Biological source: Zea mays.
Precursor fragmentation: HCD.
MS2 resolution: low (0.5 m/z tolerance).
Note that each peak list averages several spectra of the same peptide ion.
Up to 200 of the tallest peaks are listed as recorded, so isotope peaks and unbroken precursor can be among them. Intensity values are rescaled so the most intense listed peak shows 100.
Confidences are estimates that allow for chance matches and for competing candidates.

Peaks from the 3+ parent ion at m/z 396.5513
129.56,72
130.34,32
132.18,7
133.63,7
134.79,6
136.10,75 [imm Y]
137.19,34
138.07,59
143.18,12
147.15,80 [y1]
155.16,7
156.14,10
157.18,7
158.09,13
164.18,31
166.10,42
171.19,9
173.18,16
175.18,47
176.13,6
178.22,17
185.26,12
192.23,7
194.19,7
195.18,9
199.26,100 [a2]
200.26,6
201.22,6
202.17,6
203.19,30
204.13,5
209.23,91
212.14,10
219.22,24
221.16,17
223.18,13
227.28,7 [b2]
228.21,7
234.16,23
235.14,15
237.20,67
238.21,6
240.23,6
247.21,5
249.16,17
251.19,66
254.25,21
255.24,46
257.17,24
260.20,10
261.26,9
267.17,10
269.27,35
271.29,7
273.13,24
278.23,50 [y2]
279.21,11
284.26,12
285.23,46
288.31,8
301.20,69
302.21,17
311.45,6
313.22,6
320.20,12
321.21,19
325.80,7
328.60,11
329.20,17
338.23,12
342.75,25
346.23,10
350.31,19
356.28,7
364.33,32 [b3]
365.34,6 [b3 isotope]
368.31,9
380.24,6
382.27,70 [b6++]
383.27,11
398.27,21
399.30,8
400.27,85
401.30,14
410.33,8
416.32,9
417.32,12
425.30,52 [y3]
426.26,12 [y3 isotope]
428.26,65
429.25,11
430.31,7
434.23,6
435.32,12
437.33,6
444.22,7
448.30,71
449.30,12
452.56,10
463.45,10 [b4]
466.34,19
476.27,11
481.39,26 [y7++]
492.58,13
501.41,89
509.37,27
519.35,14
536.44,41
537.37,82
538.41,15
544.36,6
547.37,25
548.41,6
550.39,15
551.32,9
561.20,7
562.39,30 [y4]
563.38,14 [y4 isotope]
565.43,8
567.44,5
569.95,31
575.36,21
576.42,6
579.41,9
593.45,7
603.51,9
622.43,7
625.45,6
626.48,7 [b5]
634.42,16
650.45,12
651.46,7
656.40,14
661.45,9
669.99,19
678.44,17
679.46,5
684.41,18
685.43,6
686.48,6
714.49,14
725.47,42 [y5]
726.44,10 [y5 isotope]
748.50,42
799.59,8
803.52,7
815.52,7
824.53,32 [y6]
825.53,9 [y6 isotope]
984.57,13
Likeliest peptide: LIHVYHFMK (99%)
Molecular formula: C58H86N14O11S | Monoisotopic mass: 1186.6321 Da | Intensity explained: 21%